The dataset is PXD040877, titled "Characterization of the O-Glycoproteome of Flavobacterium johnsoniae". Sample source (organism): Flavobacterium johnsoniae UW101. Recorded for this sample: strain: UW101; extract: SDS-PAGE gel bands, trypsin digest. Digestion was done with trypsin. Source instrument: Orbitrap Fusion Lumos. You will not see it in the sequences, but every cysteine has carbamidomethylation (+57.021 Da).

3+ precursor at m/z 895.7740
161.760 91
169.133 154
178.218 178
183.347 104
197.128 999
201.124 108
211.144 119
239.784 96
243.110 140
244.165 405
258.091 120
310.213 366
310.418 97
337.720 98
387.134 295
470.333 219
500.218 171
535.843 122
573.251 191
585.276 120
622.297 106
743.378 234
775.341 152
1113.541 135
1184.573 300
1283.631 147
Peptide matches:
* EVDFFHPAAVAVM(ox)AVDNLPCEIPK | fairly confident, 90%
Mods: oxidation on M13 | Share of listed intensity explained: 37% | Backbone bonds with an ion: 6 of 23 | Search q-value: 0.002 | Protein match: Saccharopine dehydrogenase [NAD(+), L-lysine-forming] (Fjoh_4787, A5FAH7) | Position in protein: 325-348 | Organism: Flavobacterium johnsoniae | Order not shown by the fragments: E1-H6, P7-V10, M13-L18, P19-I22, P23-K24
Fragment assignments: 244.165 y2; 743.378 y6; 775.341 b6; 1113.541 b10; 1184.573 b11; 1283.631 b12; 201.124 a2; 387.134 int(PCE); 500.218 int(LPCE)